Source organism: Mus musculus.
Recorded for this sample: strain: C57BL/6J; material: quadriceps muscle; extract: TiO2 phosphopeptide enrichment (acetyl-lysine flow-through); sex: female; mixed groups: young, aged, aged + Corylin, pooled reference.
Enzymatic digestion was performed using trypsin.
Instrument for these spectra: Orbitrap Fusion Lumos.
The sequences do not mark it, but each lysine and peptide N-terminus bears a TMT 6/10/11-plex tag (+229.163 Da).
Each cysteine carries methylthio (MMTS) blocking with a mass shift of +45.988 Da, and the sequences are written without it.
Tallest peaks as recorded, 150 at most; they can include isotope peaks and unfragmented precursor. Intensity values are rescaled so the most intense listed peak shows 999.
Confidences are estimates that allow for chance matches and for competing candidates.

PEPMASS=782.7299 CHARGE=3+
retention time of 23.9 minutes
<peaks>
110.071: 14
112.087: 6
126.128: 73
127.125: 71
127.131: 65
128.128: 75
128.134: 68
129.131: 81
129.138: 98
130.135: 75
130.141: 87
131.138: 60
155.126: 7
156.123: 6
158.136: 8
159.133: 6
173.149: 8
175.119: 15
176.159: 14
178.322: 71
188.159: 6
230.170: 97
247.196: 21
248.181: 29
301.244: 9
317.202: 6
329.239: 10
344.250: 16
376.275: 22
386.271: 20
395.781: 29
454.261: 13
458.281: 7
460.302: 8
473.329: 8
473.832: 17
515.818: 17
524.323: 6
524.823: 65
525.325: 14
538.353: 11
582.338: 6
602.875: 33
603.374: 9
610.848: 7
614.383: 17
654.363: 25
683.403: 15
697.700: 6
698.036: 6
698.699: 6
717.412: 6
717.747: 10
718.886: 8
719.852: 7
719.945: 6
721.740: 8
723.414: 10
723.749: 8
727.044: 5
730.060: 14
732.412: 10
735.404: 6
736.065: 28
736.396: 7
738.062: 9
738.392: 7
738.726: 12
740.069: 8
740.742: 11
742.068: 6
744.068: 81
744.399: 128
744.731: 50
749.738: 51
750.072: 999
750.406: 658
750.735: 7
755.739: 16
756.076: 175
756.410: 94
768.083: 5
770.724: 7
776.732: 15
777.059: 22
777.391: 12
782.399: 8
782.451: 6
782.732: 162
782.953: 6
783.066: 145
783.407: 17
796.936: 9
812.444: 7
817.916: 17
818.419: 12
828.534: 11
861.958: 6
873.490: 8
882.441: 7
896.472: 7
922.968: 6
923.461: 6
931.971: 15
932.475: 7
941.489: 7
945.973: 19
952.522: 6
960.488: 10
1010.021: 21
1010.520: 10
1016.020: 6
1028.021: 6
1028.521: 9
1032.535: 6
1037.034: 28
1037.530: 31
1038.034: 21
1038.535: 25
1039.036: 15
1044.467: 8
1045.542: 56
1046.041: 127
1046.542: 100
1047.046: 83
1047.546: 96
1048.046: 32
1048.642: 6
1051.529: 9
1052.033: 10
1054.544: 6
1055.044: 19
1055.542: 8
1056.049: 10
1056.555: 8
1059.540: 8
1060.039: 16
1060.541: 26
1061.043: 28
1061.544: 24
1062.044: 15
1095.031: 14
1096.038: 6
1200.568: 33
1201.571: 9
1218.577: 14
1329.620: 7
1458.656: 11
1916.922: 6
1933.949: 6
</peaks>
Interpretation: RVES[+79.9663]EESGDEEGKK
P(correct): 90%
Also possible: RVESEES[+79.9663]GDEEGKK (confidence 5%)
The site of the modification is ambiguous.
Monoisotopic mass: 2345.1720 Da
Error: -1.8 ppm
Bonds covered: 10 of 13
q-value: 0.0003
Protein match: Protein phosphatase 1 regulatory subunit 7 (Ppp1r7, Q3UM45)
Location: 21-34
Measured neutral mass: 2345.168 Da
Residues the ladder does not order: V2-E3, S4-E5, G12-K13
Annotated peaks for the leading candidate: 376.275 is y1+; 395.781 is y3++; 460.302 is y4++; 1048.642 is y5+; 524.823 is y5++; 582.338 is y6++; 610.848 is y7++; 654.363 is y8++; 718.886 is y9++; 386.271 is b1+; 614.383 is b3+; 515.818 is y5-H2O++; 817.916 is y11-H3PO4++; 882.441 is y12-H3PO4++; 931.971 is y13-H3PO4++; 683.403 is b4-H3PO4+; 812.444 is b5-H3PO4+; 941.489 is b6-H3PO4+; 1028.521 is b7-H3PO4+; 1200.568 is b9-H3PO4+; 1329.620 is b10-H3PO4+; 1458.656 is b11-H3PO4+; 750.072 is p-H3PO4+++; 776.732 is p-H2O+++; 782.732 is p+++; 112.087 is Imm-R-NH3; 230.170 is whole tag; 126.128 is reporter ion; 127.125 is reporter ion; 127.131 is reporter ion; 128.128 is reporter ion; 128.134 is reporter ion; 129.131 is reporter ion; 129.138 is reporter ion; 130.135 is reporter ion; 130.141 is reporter ion; 131.138 is reporter ion; 525.325 is y5++ M+1; 750.406 is p-H3PO4+++ M+1; 750.735 is p-H3PO4+++ M+2; 783.066 is p+++ M+1; 783.407 is p+++ M+2; 818.419 is y11-H3PO4++ M+1; 932.475 is y13-H3PO4++ M+1; 1201.571 is b9-H3PO4+ M+1